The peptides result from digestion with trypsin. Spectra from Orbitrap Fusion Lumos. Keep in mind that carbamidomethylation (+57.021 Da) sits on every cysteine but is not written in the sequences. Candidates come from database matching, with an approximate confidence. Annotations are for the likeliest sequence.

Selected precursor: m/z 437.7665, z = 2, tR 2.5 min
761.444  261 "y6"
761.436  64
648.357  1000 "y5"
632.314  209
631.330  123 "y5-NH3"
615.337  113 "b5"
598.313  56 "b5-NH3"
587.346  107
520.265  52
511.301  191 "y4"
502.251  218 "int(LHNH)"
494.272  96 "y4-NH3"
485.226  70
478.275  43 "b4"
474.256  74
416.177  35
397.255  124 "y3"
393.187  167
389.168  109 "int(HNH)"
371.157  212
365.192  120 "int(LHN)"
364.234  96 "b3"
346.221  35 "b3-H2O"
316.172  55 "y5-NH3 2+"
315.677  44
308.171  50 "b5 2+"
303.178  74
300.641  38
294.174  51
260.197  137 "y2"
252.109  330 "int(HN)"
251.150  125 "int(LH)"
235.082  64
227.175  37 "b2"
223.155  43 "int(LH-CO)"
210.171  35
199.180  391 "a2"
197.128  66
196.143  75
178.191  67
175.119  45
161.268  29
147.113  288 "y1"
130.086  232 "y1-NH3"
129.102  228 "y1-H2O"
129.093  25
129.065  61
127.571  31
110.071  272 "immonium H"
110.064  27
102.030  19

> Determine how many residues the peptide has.
7 residues in total.

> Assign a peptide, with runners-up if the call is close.
LLHNHLK (very high)